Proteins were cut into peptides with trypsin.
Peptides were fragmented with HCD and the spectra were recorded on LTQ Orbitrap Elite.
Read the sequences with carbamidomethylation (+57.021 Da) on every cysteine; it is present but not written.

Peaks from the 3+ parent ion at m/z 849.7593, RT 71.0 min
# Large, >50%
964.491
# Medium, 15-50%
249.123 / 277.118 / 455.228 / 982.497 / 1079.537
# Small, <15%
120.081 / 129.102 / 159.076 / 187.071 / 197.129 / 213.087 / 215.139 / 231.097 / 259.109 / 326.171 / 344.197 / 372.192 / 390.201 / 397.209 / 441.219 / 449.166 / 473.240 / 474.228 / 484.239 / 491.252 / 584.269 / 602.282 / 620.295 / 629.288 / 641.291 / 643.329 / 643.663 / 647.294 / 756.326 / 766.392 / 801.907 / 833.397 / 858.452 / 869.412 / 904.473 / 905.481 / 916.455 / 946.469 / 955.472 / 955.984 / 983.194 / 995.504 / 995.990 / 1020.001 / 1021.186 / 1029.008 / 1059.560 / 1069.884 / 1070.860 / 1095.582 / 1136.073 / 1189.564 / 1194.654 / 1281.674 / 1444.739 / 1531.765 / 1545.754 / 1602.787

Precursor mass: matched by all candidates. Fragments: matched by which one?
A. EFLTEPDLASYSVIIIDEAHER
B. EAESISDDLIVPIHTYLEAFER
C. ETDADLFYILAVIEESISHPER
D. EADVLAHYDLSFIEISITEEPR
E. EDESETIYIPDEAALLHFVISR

Choose A, EFLTEPDLASYSVIIIDEAHER.

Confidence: very strong
Ions assigned:
F immonium	120.08
internal-AS	159.08
internal-LT-18	197.13
internal-PD	213.09
internal-LT	215.14
internal-TE	231.10
a2	249.12
b2-18	259.11
b2	277.12
internal-PDL	326.17
b3-18	372.19
b3	390.20
internal-PDLA	397.21
y3	441.22
b4-18	473.24
internal-PDLAS	484.24
b4	491.25
b5-18	602.28
b5	620.30
y5	641.29
y6	756.33
y13^2	766.39
y14^2	801.91
y15^2	858.45
y7	869.41
y17-18^2	955.47
y17-17^2	955.98
y17^2	964.49
y8	982.50
y18-18^2	1020.00
y18^2	1029.01
y19^2	1079.54
y9	1095.58
y20^2	1136.07
y10	1194.65
y11	1281.67
y12	1444.74
y13	1531.77
y14	1602.79